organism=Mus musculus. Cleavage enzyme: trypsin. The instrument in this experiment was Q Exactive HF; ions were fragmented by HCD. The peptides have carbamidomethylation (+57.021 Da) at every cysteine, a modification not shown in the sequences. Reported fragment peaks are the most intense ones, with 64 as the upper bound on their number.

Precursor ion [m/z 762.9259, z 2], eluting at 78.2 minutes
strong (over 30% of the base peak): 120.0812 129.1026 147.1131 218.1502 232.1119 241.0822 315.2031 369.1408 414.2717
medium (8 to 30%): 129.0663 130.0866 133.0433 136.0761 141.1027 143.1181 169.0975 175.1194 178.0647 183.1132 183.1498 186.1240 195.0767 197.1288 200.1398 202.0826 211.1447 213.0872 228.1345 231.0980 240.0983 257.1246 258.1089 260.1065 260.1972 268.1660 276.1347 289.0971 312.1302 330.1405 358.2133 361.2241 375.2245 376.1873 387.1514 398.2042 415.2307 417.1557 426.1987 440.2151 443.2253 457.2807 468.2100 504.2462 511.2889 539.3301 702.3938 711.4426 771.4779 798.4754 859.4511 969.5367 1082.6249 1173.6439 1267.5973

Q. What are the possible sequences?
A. AGSNILGNSPSLPVAK, probability 0.99

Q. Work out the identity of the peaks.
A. y1 147.1131, y2 218.1502, y4 414.2717, y7 711.4426, y8 798.4754, y10 969.5367, y11 1082.6249, b2 129.0663, b4 330.1405, b5 443.2253, y1-H2O 129.1026, y1-NH3 130.0866, y2-H2O 200.1398, b4-H2O 312.1302, b5-NH3 426.1987, a5 415.2307, internal PVA 268.1660